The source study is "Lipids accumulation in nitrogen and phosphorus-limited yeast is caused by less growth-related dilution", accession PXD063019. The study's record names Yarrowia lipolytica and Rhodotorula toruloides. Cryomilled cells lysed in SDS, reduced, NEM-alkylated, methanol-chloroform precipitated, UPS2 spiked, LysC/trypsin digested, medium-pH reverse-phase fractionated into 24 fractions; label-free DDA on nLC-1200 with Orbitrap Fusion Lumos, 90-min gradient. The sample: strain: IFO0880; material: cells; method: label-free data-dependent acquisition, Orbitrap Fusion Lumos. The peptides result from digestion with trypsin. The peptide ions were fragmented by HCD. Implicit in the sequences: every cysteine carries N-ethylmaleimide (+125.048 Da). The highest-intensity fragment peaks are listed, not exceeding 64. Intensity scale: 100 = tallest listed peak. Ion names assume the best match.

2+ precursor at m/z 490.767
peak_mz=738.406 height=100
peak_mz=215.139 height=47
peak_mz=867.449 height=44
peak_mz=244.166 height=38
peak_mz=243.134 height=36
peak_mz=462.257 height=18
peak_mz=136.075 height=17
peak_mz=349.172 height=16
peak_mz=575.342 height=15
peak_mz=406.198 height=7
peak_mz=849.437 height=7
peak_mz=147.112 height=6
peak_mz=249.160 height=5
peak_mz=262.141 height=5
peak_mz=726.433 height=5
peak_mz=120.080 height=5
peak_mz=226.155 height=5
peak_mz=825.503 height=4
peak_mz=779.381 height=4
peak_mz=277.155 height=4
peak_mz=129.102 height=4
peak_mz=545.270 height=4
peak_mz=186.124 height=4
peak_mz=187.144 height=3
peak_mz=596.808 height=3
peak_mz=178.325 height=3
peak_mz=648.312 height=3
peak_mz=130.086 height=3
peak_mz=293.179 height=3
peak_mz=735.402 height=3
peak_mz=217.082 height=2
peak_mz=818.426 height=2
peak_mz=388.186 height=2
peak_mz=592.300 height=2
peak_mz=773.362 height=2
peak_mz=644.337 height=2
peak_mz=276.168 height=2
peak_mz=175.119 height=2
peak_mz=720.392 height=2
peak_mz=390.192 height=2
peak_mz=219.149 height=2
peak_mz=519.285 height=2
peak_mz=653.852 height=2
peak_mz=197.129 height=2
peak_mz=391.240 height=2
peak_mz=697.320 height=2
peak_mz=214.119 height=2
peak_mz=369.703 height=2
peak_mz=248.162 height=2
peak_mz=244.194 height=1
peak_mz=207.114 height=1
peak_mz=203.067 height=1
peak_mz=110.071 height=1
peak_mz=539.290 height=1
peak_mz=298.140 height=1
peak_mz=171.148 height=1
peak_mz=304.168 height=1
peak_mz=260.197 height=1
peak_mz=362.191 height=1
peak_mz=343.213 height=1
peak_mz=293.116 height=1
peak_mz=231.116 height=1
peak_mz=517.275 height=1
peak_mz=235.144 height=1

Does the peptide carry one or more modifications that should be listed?
Modifications to report: none.

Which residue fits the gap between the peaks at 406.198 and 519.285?
Gap of 113.087 observed, consistent with residue mass 113.084 for leucine or isoleucine (L/I).

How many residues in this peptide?
The peptide has 8 residues.

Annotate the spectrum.
147.112 is y1 +K, 262.141 is y2 +D, 349.172 is y3 +S, 462.257 is y4 +L, 575.342 is y5 +L, 738.406 is y6 +Y, 369.703 is y6^2+, 867.449 is y7 +E, 243.134 is b2 +IE, 406.198 is b3 +Y, 519.285 is b4 +L, 129.102 is y1-H2O, 130.086 is y1-NH3, 720.392 is y6-H2O, 849.437 is y7-H2O, 388.186 is b3-H2O, 215.139 is a2, 203.067 is int. SD, 249.160 is int. YL-CO, 277.155 is int. YL, 293.116 is int. EY, 136.075 is Imm-Y

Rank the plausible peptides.
IEYLLSDK, 0.99

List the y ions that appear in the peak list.
y1, y2, y3, y4, y5, y6 and y7.

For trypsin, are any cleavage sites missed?
No.